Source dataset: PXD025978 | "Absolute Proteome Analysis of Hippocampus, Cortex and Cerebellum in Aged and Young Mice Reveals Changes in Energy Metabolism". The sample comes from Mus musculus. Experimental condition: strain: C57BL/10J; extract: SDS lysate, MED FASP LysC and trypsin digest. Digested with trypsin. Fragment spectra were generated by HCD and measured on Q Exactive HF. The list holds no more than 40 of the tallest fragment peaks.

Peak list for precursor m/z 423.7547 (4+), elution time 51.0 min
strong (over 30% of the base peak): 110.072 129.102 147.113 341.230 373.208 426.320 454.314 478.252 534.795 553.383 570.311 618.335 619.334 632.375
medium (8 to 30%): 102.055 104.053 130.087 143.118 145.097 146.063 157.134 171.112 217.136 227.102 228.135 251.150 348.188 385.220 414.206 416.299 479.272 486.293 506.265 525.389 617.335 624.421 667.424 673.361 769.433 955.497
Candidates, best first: {"RLALVALGEHSELRK": 0.99}
PTMs: none
Molecular formula: C74H130N24O21
Calculated mass: 1690.9842 Da
Precursor mass error: +3.2 ppm
Explained intensity: 62%
Backbone bonds with an ion: 9 of 14
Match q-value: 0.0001
Organism: Mus musculus
Precursor neutral mass: 1690.990 Da
Residues whose order the peaks leave open: R1-A3, G8-E9, S11-E12, L13-R14
Ions assigned: 147.113 = y1; 416.299 = y3; 632.375 = y5; 769.433 = y6; 385.220 = y6^2+; 955.497 = y8; 478.252 = y8^2+; 534.795 = y9^2+; 570.311 = y10^2+; 341.230 = b3; 454.314 = b4; 553.383 = b5; 624.421 = b6; 129.102 = y1-18; 130.087 = y1-17; 426.320 = a4; 525.389 = a5; 143.118 = int(VA-28); 171.112 = int(VA); 102.055 = E immonium; 110.072 = H immonium
Likely interfering peptide: GGIMLPEK (2+, m/z 422.73): 228.135 = b3; 373.208 = y3; 486.293 = y4; 617.335 = y5